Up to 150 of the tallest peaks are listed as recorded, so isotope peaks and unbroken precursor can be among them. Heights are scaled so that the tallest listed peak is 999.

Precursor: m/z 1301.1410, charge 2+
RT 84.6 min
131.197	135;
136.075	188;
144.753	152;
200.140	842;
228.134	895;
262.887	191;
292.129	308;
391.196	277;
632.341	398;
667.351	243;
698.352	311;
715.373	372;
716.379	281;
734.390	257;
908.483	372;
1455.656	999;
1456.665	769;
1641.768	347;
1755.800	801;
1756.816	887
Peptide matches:
  [+57.0215]-GLYQLTINSVTTDDDAEYTVVAR (low, 40%)
Interpreted peaks: imm. Y (136.075); a2 (200.140); b2 (228.134); int. YQ (292.129); b3 (391.196); b5 (632.341); b6-H2O (715.373); b6-H2O isotope (716.379); y8 (908.483); y13 (1455.656); y13 isotope (1456.665); y15 (1641.768); y16 (1755.800); y16 isotope (1756.816)

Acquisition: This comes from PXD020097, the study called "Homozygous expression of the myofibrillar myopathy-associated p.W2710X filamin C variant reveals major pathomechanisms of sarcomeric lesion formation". Sample from Mus musculus. Sample conditions: material: soleus muscle fiber sarcoplasm, laser-microdissected; extract: tryptic digest. The enzyme used for digestion was trypsin. Instrument = Q Exactive.